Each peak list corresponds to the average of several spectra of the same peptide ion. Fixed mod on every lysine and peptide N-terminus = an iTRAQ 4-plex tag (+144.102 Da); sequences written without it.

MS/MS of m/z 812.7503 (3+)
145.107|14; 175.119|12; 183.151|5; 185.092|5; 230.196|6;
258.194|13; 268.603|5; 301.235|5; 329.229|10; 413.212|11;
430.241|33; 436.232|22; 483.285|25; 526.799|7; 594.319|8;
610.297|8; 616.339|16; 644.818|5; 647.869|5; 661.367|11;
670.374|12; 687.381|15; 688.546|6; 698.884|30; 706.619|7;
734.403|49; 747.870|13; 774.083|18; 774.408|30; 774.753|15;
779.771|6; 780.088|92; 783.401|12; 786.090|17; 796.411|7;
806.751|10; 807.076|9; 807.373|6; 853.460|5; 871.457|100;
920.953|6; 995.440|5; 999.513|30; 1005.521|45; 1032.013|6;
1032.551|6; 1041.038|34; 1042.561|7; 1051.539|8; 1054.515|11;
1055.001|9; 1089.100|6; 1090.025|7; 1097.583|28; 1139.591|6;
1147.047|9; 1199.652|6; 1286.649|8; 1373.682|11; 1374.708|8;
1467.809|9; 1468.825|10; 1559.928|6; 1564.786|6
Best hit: LAPSNRLS(+79.97)SSSLGAPSASVPASR
ID confidence: 60%
Other candidates: LAPS(+79.97)NRLSSSSLGAPSASVPASR (35%)
Too few site-determining ions to place the modification firmly.
Protein: Transmembrane channel-like protein 8 (Tmc8, Q7TN58); Species: Mus musculus
Matched peaks (first sequence): intact tag at 145.107, y1 at 175.119, int. PS at 185.092, a1 at 230.196, b1 at 258.194, a2 at 301.235, b2 at 329.229, y4-NH3 at 413.212, y4 at 430.241, y9^2 at 436.232, b8-H3PO4^2 at 483.285, b9-H3PO4^2 at 526.799, b10-H2O^2 at 610.297, y6 at 616.339, y7 at 687.381, b13-H3PO4^2 at 698.884, b14-H3PO4^2 at 734.403, b13^2 at 747.870, y8 at 774.408, parent-H3PO4^3 at 780.088, b14^2 at 783.401, parent-H2O^3 at 806.751, parent-NH3^3 at 807.076, y9-H2O at 853.460, y9 at 871.457, y11 at 999.513, y21-H3PO4^2 at 1005.521, y22-H3PO4^2 at 1041.038, y21^2 at 1054.515, y21^2 M+1 at 1055.001, y22^2 at 1090.025, y13 at 1199.652, y14 at 1286.649, y15 at 1373.682, y15 M+1 at 1374.708, b14-H3PO4 at 1467.809, b14-H3PO4 M+1 at 1468.825

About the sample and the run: In terms of species, the sample is from Mus musculus. The data were collected using HCD fragmentation.